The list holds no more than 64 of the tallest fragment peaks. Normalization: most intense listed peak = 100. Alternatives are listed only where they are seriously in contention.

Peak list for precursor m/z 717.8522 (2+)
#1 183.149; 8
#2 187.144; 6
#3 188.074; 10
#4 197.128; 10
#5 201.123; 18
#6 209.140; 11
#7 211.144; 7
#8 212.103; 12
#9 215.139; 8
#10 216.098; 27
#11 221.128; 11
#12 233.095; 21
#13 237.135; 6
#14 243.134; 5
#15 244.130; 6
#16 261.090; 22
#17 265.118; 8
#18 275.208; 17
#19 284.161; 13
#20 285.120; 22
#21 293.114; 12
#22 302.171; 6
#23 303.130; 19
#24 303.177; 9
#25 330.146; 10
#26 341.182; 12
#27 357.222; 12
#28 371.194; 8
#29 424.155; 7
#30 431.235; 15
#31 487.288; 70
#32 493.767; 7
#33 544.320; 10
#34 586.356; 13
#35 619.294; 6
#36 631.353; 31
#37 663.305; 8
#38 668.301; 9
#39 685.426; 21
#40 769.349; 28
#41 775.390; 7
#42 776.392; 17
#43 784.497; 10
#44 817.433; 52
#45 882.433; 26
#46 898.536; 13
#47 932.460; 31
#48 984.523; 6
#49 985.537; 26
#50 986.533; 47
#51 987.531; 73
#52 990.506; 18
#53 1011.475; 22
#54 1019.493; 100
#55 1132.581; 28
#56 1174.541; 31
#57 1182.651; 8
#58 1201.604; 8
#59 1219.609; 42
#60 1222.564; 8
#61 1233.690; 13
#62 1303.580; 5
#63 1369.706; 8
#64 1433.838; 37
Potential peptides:
* TNSLSDWSIQQR - 99%
Modified residues: none
Formula: C60H95N19O22
Calculated monoisotopic mass: 1433.6899 Da
Mass error: -0.0 ppm
Explained intensity: 33%
Protein's organism: Saccharomyces cerevisiae
Measured neutral mass: 1433.690 Da
Fragment assignments: 216.098: b_2, 285.120: b_3-H2O, 303.130: b_3, 303.177: y_2, 431.235: y_3, 544.320: y_4, 631.353: y_5, 817.433: y_6, 932.460: y_7, 1019.493: y_8, 1132.581: y_9, 1201.604: y_10-H2O, 1219.609: y_10

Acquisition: The sample was prepared from Saccharomyces cerevisiae. Strep-Tactin affinity pull-down eluates reduced (TCEP), alkylated (IAA), S-trap tryptic digestion, OASIS desalting; nano-LC C18 (50 cm) 90 min gradient, data-dependent HCD on Orbitrap Fusion Lumos. Conditions of this sample: material: affinity pull-down eluate. The protease used was trypsin. Acquisition was done on Orbitrap Fusion Lumos. The software merged each recognised isotope cluster into one peak at charge 1.